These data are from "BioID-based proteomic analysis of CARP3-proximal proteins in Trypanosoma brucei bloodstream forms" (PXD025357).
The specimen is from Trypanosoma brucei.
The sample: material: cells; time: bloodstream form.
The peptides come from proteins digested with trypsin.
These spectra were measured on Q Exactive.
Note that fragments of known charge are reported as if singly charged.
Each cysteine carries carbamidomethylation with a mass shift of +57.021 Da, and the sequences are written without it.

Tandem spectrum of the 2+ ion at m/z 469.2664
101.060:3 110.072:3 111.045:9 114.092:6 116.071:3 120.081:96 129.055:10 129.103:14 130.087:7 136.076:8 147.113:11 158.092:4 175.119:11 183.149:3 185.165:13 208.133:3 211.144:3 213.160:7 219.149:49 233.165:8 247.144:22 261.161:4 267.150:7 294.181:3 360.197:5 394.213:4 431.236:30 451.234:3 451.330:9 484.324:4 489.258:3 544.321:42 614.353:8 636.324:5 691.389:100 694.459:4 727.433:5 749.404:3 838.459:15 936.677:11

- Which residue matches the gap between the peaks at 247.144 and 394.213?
  The spacing of 147.069 matches phenylalanine (F), whose residue mass is 147.068.

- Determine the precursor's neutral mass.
  The neutral mass is 936.518 Da, from (m/z − 1.00728) × 2.

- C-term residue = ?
  Arginine, i.e. R.

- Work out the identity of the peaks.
  175.119,y1 +R
360.197,y3 +NA
431.236,y4 +A
544.321,y5 +L
691.389,y6 +F
838.459,y7 +F
247.144,b2 +VF
394.213,b3 +F
158.092,y1-NH3
219.149,a2
233.165,internal FL-CO
261.161,internal FL
120.081,imm F

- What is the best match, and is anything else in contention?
  VFFLANAR
Reliability: 0.99